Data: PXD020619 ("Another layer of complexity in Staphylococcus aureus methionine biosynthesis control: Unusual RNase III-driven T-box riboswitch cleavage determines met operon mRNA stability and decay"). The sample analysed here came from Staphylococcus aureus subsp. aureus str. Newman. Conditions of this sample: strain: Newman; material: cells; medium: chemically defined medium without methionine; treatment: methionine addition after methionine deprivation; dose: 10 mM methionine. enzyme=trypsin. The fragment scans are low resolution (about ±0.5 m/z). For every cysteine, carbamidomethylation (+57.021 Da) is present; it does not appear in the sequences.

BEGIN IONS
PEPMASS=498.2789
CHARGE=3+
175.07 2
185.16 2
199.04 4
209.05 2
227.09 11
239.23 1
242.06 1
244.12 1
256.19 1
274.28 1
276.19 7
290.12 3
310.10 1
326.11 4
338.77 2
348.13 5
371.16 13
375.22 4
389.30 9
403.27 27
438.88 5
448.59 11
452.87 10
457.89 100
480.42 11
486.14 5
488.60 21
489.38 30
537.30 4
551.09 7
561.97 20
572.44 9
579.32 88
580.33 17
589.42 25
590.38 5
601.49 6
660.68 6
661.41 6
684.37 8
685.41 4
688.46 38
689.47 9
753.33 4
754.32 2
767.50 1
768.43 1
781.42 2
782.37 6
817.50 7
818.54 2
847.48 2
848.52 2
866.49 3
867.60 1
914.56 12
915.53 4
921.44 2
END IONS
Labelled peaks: 371.16 is b3, 375.22 is y3, 403.27 is b7^2, 452.87 is b8^2, 457.89 is y8^2, 561.97 is y10^2, 572.44 is y5-17, 579.32 is b5, 580.33 is b5 M+1, 589.42 is y5, 590.38 is y5 M+1, 601.49 is b11-18^2, 688.46 is y6, 689.47 is y6 M+1, 817.50 is y7, 818.54 is y7 M+1, 914.56 is y8, 915.53 is y8 M+1
Peptide matches:
* VRDAHPEVTLTVR | high, 99%
Molecular formula: C64H109N21O20
Monoisotopic mass: 1491.8158 Da
Precursor mass error: -0.6 ppm
Protein's organism: Staphylococcus aureus
Observed mass: 1491.815 Da